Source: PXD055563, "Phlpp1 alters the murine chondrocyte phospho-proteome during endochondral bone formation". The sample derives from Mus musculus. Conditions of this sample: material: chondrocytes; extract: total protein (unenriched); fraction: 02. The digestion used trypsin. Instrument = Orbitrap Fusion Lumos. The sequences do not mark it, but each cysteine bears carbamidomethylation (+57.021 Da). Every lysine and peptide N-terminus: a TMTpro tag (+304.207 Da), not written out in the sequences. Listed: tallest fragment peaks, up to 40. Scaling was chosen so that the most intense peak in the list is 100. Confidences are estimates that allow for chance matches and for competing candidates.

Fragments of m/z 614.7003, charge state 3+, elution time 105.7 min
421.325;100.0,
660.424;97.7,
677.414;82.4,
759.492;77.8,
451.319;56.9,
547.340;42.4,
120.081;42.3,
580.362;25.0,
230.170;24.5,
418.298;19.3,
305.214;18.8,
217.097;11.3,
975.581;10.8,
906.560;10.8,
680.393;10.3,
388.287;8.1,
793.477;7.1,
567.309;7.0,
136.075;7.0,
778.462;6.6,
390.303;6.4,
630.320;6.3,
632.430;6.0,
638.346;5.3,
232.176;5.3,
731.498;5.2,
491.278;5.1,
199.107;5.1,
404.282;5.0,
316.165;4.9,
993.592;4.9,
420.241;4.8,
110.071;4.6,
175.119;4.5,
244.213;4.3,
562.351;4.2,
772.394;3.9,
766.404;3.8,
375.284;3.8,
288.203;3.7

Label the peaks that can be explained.
| m/z | ion |
|---|---|
| 451.319 | y1 +K |
| 580.362 | y2 +E |
| 677.414 | y3 +P |
| 778.462 | y4 +T |
| 418.298 | b1 +I |
| 547.340 | b2 +E |
| 660.424 | b3 +L |
| 759.492 | b4 +V |
| 906.560 | b5 +F |
| 993.592 | b6 +S |
| 562.351 | y2-18 |
| 975.581 | b6-18 |
| 390.303 | a1 |
| 632.430 | a3 |
| 731.498 | a4 |
| 199.107 | int(TP) |
| 120.081 | imm(F) |
| 305.214 | whole tag |

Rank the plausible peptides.
IELVFSATPEK 99%

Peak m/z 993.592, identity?
The peak at m/z 993.592 is assigned to b6, which represents the first 6 residues (IELVFS), charge 1+.

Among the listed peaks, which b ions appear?
b1, b2, b3, b4, b5 and b6.